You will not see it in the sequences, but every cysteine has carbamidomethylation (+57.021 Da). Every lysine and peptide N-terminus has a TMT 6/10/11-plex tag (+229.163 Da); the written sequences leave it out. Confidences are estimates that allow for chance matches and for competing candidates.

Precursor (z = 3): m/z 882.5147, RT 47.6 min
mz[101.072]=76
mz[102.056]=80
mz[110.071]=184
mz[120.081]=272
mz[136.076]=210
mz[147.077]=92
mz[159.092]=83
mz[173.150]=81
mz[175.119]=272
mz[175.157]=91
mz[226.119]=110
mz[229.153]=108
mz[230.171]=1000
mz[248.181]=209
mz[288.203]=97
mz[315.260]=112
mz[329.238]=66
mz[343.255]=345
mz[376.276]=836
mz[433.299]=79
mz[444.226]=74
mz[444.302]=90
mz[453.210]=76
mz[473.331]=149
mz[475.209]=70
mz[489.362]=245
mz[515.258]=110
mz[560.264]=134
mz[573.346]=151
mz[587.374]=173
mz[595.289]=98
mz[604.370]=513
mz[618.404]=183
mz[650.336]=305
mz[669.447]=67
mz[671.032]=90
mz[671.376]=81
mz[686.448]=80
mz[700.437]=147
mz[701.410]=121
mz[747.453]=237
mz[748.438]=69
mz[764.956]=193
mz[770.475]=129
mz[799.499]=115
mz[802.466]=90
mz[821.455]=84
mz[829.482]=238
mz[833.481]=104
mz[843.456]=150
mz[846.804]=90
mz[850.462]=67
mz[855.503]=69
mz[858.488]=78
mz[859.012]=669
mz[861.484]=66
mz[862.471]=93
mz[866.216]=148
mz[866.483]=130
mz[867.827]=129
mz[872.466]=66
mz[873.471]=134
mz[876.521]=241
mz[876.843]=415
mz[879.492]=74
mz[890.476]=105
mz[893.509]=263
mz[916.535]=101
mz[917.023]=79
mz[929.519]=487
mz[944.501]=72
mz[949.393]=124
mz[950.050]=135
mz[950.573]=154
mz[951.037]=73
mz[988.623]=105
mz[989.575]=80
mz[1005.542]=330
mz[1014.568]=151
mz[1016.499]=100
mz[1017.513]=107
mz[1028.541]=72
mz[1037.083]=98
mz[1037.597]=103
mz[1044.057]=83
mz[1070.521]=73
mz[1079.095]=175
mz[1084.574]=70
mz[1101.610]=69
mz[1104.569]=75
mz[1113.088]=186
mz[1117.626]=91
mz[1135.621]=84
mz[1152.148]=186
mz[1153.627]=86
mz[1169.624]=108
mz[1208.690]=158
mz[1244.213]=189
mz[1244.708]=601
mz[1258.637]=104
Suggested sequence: LTEQLDLKEEQIEELK (99%)
Mods: only the fixed ones | Chemical formula: C109[13C]12H204N23[15N]3O38 | Calculated monoisotopic mass: 2644.5143 Da | Precursor error: +3.0 ppm | Cleavages seen: 15 of 15 | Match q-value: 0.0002 | Residues the ladder does not order: none
Ion assignments: 230.171 [cleaved tag] | 376.276 [y1] | 859.012 [y10^2] | 929.519 [b6] | 876.843 [parent-NH3^3] | 343.255 [b1] | 893.509 [b11^2] | 489.362 [y2] | 876.521 [parent-H2O^3] | 829.482 [b10^2] | 747.453 [y4] | 764.956 [b9^2] | 1152.148 [y15^2] | 618.404 [y3] | 1079.095 [b14^2] | 1014.568 [b13^2] | 573.346 [b3] | 700.437 [b8^2] | 950.050 [b12^2] | 701.410 [b4] | 315.260 [a1] | 916.535 [y11^2] | 1037.083 [y13^2] | 1117.626 [y7] | 444.302 [b2] | 802.466 [y9^2] | 1135.621 [b15^2] | 102.056 [immonium E] | 101.072 [immonium Q] | 1101.610 [y14^2]

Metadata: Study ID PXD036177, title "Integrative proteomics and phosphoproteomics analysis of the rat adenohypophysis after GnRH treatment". This sample is of Rattus norvegicus origin. Recorded for this sample: material: adenohypophysis; multiplexed conditions: negative control and GnRH (gonadorelin) treated. Proteins were proteolysed with trypsin. Tandem mass spectra were obtained on Q Exactive HF by means of HCD fragmentation.